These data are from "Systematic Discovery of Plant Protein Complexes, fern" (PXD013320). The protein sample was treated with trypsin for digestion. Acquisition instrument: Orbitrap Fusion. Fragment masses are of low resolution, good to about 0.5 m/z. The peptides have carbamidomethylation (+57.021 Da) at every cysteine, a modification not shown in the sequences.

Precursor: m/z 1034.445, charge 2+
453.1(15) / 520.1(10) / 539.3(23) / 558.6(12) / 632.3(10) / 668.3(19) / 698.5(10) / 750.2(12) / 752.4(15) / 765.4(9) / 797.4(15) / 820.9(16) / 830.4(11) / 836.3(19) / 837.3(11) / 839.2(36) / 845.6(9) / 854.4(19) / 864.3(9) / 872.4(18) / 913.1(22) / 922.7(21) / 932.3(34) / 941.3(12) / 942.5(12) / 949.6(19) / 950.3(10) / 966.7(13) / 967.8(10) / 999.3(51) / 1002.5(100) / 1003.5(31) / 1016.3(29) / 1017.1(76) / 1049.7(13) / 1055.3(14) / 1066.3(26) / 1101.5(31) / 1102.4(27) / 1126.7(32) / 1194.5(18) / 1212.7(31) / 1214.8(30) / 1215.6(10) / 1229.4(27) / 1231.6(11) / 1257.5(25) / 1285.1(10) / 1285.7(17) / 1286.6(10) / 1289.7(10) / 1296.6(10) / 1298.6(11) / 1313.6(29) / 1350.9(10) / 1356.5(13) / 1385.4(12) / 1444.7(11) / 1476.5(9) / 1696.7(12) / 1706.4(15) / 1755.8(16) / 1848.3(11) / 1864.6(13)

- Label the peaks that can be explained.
  752.4 (y7) | 839.2 (y8 +S) | 1002.5 (y9 +Y) | 1101.5 (y10 +V) | 1214.8 (y11 +L) | 1285.7 (y12 +A) | 1356.5 (y13 +A) | 854.4 (b9) | 1066.3 (b11 +LV) | 1229.4 (b12 +Y) | 1476.5 (b14 +SC) | 1864.6 (b18) | 765.4 (b8-H2O) | 836.3 (b9-H2O) | 1298.6 (b13-H2O) | 837.3 (b9-H2O isotope) | 1003.5 (y9 isotope) | 1102.4 (y10 isotope) | 1215.6 (y11 isotope) | 1286.6 (y12 isotope)

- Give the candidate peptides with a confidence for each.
  1. SDDGSYSAALVYSCTEGTGK (99%)